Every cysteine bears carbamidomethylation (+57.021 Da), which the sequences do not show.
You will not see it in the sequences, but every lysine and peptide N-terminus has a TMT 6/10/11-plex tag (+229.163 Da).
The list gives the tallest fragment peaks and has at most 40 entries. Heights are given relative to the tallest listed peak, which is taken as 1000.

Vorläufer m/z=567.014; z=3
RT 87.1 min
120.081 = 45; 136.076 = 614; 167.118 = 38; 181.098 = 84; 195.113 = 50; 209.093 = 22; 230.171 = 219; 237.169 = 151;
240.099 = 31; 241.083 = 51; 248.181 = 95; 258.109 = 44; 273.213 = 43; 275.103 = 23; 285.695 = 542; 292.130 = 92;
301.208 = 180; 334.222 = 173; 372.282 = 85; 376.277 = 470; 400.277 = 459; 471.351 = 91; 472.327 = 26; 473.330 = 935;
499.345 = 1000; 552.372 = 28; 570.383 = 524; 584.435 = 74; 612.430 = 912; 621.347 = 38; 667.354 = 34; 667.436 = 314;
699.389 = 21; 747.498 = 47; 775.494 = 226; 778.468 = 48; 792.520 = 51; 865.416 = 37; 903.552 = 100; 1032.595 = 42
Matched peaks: 499.345 [b3], 473.330 [y2], 612.430 [b4], 136.076 [immonium Y], 285.695 [y3^2+], 570.383 [y3], 376.277 [y1], 400.277 [b2], 667.436 [y4], 775.494 [b5], 230.171 [cleaved tag], 301.208 [b1], 334.222 [y4^2+], 237.169 [y2^2+], 903.552 [b6], 292.130 [internal-YQ], 471.351 [a3], 372.282 [a2], 584.435 [a4], 195.113 [internal-PP], 778.468 [y5-H2O], 747.498 [a5], 258.109 [internal-QE], 273.213 [a1], 1032.595 [b7], 167.118 [internal-PP-CO], 240.099 [internal-QE-H2O], 552.372 [y3-H2O]
Plausible peptides:
  AVVIYQEPPPK, very high, 99%
Modifications: only the fixed ones
Calculated monoisotopic mass: 1698.0122 Da
Bonds covered: 10 of 10
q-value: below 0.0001
Taxon: Mus musculus
Neutral mass: 1698.020 Da
Order not shown by the fragments: none

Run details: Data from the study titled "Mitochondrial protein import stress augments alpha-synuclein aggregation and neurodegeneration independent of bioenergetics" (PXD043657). Taxonomy: Mus musculus. Experimental condition: material: spinal cord, Triton X-100 insoluble fraction; extract: 0.5% Triton X-100 insoluble fraction. Proteolysis was carried out with trypsin. Instrument used: Orbitrap Fusion Lumos.